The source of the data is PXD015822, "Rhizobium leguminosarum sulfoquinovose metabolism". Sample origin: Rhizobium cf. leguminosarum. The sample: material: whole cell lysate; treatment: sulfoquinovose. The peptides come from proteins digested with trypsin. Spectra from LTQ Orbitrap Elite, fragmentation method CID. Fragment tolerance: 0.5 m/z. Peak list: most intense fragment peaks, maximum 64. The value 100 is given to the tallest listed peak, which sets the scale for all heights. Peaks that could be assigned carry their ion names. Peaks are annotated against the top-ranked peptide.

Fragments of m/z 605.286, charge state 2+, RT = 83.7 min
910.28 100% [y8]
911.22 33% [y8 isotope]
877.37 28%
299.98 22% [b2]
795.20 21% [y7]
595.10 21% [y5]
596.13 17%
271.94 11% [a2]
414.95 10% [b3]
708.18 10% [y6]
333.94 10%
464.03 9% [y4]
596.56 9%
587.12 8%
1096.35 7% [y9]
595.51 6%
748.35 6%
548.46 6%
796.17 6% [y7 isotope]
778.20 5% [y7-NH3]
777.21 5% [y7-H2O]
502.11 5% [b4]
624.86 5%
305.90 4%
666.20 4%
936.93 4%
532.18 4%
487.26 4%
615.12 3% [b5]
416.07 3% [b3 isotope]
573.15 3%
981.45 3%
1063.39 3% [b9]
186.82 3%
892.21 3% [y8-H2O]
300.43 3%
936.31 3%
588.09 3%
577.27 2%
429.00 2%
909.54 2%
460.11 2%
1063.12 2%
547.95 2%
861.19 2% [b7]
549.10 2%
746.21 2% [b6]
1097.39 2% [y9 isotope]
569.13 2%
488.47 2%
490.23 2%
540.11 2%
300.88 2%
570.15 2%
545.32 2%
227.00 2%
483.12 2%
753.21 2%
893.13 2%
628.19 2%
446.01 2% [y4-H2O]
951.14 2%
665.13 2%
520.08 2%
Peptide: LWDSLMDMAK (99%)
Formula: C53H84N12O16S2
Explained intensity: 62%
Bond coverage: 8 of 9
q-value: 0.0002
Neutral mass: 1208.557 Da